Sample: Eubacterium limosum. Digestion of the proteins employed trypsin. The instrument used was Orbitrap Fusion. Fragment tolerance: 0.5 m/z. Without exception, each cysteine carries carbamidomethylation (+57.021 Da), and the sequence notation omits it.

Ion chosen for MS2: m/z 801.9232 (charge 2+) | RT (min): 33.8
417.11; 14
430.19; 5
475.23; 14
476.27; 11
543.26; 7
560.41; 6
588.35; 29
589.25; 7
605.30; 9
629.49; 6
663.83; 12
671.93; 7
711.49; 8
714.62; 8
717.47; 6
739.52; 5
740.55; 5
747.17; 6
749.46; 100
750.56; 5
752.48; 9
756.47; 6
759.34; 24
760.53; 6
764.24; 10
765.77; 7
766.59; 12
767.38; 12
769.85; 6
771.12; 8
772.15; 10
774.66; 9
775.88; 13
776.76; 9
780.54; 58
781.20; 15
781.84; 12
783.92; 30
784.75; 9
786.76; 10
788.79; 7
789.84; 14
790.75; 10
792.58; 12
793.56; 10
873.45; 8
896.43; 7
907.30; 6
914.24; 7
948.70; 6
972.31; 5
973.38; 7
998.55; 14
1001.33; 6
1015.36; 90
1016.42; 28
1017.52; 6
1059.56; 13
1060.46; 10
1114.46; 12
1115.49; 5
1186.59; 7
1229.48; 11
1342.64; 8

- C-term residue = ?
  Lysine, K.

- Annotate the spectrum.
  560.41 (a5); 588.35 (b5); 589.25 (b5 isotope); 605.30 (y5); 671.93 (y12^2); 998.55 (b9); 1015.36 (y9); 1016.42 (y9 isotope); 1114.46 (y10); 1115.49 (y10 isotope); 1229.48 (y11); 1342.64 (y12 or b12)

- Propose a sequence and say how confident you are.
  LFIDVPEAIENTNK (0.99)

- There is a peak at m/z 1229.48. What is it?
  That's y11 at m/z 1229.48, in other words the last 11 residues (DVPEAIENTNK), charge 1+.

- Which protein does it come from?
  DNA polymerase III subunit alpha (B2M23_14060, A0AAC9QVN2), residues 255 to 268; number of other genes with the same peptide: 2.